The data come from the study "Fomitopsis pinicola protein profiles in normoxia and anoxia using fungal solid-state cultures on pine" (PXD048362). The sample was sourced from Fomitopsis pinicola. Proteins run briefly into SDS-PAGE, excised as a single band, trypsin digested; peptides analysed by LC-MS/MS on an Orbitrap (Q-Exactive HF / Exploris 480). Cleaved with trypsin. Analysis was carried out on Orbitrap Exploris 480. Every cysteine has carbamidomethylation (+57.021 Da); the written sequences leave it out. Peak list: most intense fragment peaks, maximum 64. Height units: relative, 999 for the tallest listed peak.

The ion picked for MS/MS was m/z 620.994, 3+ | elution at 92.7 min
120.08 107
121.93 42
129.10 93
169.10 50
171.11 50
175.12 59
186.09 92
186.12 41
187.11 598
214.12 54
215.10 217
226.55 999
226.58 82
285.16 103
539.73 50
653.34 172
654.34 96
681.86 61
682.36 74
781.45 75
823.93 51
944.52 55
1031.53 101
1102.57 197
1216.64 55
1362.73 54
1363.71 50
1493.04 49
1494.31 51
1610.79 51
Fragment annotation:
| m/z | ion |
|---|---|
| 120.08 | immonium F |
| 171.11 | internal VA |
| 175.12 | y1 |
| 186.09 | internal AN |
| 186.12 | internal NV-CO |
| 187.11 | a2 |
| 214.12 | internal NV |
| 215.10 | b2 |
| 285.16 | internal VAN |
| 653.34 | y5 |
| 681.86 | y11(2+) |
| 823.93 | y14(2+) |
| 1031.53 | y8 |
| 1102.57 | y9 |
| 1362.73 | y11 |
Top candidate: DVANVFLASYKPFFSR - probable
Mods: none; Elemental formula: C89H129N21O23; Intensity explained: 51%; Backbone bonds with an ion: 6 of 15; Measured neutral mass: 1859.960 Da